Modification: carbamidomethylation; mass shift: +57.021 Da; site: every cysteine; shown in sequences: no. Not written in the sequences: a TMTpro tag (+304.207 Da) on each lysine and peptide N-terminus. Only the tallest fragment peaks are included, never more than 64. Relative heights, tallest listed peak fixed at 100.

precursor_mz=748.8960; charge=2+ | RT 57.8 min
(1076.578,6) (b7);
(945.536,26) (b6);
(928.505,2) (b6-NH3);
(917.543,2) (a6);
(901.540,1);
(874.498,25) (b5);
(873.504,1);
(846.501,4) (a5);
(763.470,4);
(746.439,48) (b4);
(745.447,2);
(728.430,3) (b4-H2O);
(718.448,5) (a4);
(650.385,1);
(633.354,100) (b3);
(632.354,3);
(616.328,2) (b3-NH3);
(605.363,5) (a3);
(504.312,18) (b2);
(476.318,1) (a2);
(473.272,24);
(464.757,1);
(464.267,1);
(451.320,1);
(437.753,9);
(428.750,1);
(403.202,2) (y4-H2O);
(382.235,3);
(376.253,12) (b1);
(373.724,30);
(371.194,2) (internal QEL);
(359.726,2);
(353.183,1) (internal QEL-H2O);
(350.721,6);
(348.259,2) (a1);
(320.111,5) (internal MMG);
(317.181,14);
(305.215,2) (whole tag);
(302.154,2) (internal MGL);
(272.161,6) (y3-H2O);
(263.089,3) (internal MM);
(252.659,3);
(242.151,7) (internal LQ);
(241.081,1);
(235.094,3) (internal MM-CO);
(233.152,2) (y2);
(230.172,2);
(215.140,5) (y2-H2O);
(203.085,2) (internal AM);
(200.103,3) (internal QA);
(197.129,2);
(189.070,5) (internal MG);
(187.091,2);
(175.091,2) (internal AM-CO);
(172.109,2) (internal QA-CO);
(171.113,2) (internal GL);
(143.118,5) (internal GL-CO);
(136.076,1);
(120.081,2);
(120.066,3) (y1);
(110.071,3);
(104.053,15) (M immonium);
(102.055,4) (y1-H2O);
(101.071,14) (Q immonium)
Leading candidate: AQELQAMMGLT
Match confidence: 0.99
Other candidates: -
Monoisotopic mass: 1495.7699 Da
Bond coverage: 9 of 10
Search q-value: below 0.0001
Source protein: Importin-4 (Ipo4, Q8VI75)
Location: 1072-1082
Protein's organism: Mus musculus
Neutral mass: 1495.777 Da
Order not fixed by the main ion series: M8-G9

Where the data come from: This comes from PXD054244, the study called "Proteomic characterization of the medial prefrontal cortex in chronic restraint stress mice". Sample origin: Mus musculus. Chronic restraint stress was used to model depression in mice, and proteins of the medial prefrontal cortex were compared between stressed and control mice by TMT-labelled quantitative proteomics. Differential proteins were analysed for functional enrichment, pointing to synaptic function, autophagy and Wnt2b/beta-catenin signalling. Sample details: material: medial prefrontal cortex. Enzyme: trypsin. Analysis was carried out on Orbitrap Fusion Lumos.